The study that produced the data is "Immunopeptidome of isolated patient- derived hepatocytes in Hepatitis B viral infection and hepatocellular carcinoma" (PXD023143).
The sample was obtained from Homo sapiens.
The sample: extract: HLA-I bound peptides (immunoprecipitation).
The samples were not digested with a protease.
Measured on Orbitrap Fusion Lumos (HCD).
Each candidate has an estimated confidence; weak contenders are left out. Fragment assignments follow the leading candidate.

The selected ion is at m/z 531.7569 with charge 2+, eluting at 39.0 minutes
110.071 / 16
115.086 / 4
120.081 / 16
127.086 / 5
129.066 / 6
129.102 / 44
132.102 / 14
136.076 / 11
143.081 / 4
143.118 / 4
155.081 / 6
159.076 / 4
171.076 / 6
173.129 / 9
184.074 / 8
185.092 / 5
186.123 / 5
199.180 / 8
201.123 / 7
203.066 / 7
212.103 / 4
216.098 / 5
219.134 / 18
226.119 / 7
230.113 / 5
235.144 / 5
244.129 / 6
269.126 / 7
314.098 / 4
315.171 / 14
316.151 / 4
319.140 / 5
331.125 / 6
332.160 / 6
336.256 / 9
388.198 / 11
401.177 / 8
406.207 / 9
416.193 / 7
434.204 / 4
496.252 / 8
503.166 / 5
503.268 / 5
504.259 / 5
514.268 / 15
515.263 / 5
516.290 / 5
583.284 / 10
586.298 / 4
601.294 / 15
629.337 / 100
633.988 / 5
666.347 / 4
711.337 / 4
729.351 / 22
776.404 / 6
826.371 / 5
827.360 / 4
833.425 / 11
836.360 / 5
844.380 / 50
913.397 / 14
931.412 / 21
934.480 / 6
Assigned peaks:
  132.10 y1 +L
  219.13 y2 +S
  401.18 b3 +ERD
  601.29 b5 +IS
  729.35 b6 +Q
  844.38 b7 +D
  931.41 b8 +S
  201.12 y2-H2O
  316.15 y3-H2O
  269.13 b2-NH3
  496.25 b4-H2O
  583.28 b5-H2O
  711.34 b6-H2O
  826.37 b7-H2O
  827.36 b7-NH3
  913.40 b8-H2O
  331.13 int. SQD
Ranked matches: {"ERDISQDSL": "99%"}
Modifications: none | Calculated monoisotopic mass: 1061.4989 Da | Bonds covered: 5 of 8 | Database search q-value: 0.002 | From protein: E3 ubiquitin-protein ligase ARIH1 (ARIH1, Q9Y4X5) | Organism: Homo sapiens | Observed mass: 1061.499 Da | Order taken from the database: E1-D3, I4-S5